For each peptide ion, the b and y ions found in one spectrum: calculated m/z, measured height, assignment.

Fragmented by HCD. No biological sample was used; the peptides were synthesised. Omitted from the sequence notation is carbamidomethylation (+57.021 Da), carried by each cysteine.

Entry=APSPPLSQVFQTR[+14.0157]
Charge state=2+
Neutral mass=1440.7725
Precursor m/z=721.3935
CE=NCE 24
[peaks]
169.097,5 [b2] 256.129,4 [b3] 353.182,2 [b4] 545.306,3 [y9 2+] 563.319,3 [b6]
565.309,3 [y4] 593.833,100 [y10 2+] 637.349,26 [y11 2+] 664.378,2 [y5] 685.875,11 [y12 2+]
792.436,3 [y6] 877.478,1 [b9] 879.468,5 [y7] 992.552,2 [y8] 1089.605,10 [y9]
1186.658,6 [y10] 1273.690,8 [y11]

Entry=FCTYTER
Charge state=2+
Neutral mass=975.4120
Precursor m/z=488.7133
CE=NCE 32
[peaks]
175.119,16 [y1] 304.162,4 [y2] 308.106,12 [b2] 405.209,15 [y3] 415.179,6 [y6 2+]
568.273,33 [y4] 669.320,100 [y5] 829.351,34 [y6]

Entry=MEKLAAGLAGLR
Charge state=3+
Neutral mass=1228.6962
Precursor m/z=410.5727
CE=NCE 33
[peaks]
175.119,19 [y1] 208.634,3 [y4 2+] 261.090,4 [b2] 288.203,5 [y2] 345.224,51 [y3]
389.185,1 [b3] 416.262,100 [y4] 485.314,2 [y10 2+] 502.269,3 [b4] 529.346,8 [y5]
573.307,3 [b5] 586.367,20 [y6] 644.344,1 [b6] 657.404,8 [y7] 701.365,9 [b7]
728.441,8 [y8] 814.449,1 [b8] 841.525,6 [y9]

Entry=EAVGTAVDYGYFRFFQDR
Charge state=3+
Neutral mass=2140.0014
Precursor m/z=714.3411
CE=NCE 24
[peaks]
175.119,3 [y1] 201.087,27 [b2] 300.155,7 [b3] 357.177,2 [b4] 458.225,2 [b5]
529.262,2 [b6] 589.791,2 [y8 2+] 618.301,5 [y9 2+] 699.833,19 [y10 2+] 757.347,40 [y11 2+]
806.881,51 [y12 2+] 842.399,63 [y13 2+] 892.923,27 [y14 2+] 921.434,100 [y15 2+] 970.968,27 [y16 2+]
1006.487,1 [y17 2+]

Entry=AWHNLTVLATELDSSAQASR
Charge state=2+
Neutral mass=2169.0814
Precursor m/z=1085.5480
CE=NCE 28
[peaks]
175.119,9 [y1] 333.188,7 [y3] 395.183,75 [b3] 509.226,53 [b4] 619.316,7 [y6]
622.310,77 [b5] 706.348,53 [y7] 723.357,37 [b6] 724.373,20 [y14 2+] 821.375,25 [y8]
822.426,68 [b7] 934.459,42 [y9] 935.510,64 [b8] 956.990,87 [y18 2+] 1006.547,34 [b9]
1063.501,38 [y10] 1164.549,63 [y11] 1235.586,99 [y12] 1348.670,100 [y13] 1447.739,28 [y14]
1548.786,37 [y15] 1661.870,6 [y16]

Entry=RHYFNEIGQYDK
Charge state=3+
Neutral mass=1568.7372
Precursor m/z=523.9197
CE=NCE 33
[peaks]
147.113,13 [y1] 147.587,3 [b2 2+] 229.119,14 [b3 2+] 262.140,21 [y2] 294.167,40 [b2]
302.653,12 [b4 2+] 359.675,52 [b5 2+] 362.187,3 [y6 2+] 424.196,60 [b6 2+] 425.203,39 [y3]
457.231,50 [b3] 480.738,2 [b7 2+] 509.249,2 [b8 2+] 553.262,5 [y4] 604.299,21 [b4]
610.283,100 [y5] 718.342,20 [b5] 723.367,26 [y6] 847.385,35 [b6] 852.410,7 [y7]
960.469,1 [b7] 966.453,8 [y8] 1017.490,2 [b8] 1113.521,1 [y9]

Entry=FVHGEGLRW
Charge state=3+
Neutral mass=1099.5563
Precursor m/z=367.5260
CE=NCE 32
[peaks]
192.605,8 [b3 2+] 361.198,29 [y2] 384.203,10 [b3] 427.717,77 [y7 2+] 474.282,15 [y3]
477.251,7 [y8 2+] 531.304,62 [y4] 660.346,13 [y5] 717.368,100 [y6]